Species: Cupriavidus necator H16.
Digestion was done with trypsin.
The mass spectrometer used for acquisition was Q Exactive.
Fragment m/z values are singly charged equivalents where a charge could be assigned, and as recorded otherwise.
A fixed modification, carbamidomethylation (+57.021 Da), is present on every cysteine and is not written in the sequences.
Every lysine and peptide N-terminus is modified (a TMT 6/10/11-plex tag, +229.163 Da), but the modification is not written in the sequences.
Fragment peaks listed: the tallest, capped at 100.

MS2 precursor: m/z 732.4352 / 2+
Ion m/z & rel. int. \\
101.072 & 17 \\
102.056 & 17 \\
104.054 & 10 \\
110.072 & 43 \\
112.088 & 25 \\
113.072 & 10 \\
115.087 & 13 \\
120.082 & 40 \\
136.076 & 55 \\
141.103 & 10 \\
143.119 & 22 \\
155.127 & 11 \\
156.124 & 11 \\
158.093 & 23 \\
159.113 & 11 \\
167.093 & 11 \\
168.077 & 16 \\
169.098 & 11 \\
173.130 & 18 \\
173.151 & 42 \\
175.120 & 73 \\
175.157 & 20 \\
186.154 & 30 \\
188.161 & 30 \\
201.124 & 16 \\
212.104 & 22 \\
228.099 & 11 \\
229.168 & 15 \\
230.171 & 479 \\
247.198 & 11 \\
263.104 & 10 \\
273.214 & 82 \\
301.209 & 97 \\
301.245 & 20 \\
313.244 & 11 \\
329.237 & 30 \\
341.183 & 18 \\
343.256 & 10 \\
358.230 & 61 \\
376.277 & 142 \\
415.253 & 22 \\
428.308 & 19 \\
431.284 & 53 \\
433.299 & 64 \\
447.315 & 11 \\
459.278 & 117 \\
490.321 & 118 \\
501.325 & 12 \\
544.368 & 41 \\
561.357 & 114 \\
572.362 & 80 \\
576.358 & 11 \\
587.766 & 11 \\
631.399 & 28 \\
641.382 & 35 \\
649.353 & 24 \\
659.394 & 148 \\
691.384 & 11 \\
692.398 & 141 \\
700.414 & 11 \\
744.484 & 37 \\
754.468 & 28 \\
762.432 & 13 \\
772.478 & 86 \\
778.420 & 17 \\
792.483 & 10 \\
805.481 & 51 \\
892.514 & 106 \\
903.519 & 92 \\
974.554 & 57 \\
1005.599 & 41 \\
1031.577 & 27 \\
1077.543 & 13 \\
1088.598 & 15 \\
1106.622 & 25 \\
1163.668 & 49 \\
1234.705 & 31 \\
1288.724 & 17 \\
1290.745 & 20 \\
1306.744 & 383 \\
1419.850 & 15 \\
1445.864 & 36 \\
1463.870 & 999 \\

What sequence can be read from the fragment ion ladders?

The precursor's neutral mass is 1462.856 Da, given m/z 732.4352 and charge 2+.

In the y series, reading runs from the C-terminus and begins at water plus a proton (19.018):
y1 376.277: +357.259 = K(+229.16)
y2 433.299: +57.022 = G
y3 490.321: +57.022 = G
y4 561.357: +71.036 = A
y5 692.398: +131.041 = M
y6 805.481: +113.083 = L/I
y7 892.514: +87.033 = S
y8 1005.599: +113.085 = L/I
y10 1163.668: +158.069 = a gap (could be A + S, or G + T, in either order)
Final y -> MH+: 300.20 = A with the terminal +229.16

The b ions, taken from the N-terminus, build up from a proton (1.007):
b1 301.209: +300.202 = A with the terminal +229.16
b2 358.230: +57.021 = G
b3 459.278: +101.048 = T
b4 572.362: +113.084 = L/I
b5 659.394: +87.032 = S
b6 772.478: +113.084 = L/I
b7 903.519: +131.041 = M
b8 974.554: +71.035 = A
b9 1031.577: +57.023 = G
b10 1088.598: +57.021 = G
From the end of the b ladder to the whole peptide (MH+, less water): 357.25 = K(+229.16)

So the match is AGTLSIMAGGK, and its mass works out to 1462.858 Da. The masses do not tell L from I, so that choice is not read from the ladders.

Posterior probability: 99%
Identified fragments: {"imm. M": 104.054, "whole tag": 230.171, "a1": 273.214, "b1": 301.209, "b2": 358.230, "y1": 376.277, "a3": 431.284, "y2": 433.299, "b3": 459.278, "y3": 490.321, "a4": 544.368, "y4": 561.357, "b4": 572.362, "a5": 631.399, "b5-H2O": 641.382, "b5": 659.394, "y5": 692.398, "a6": 744.484, "b6-H2O": 754.468, "b6": 772.478, "y6": 805.481, "y7": 892.514, "b7": 903.519, "b8": 974.554, "y8": 1005.599, "b9": 1031.577, "b10": 1088.598, "y10": 1163.668, "prec": 1463.870}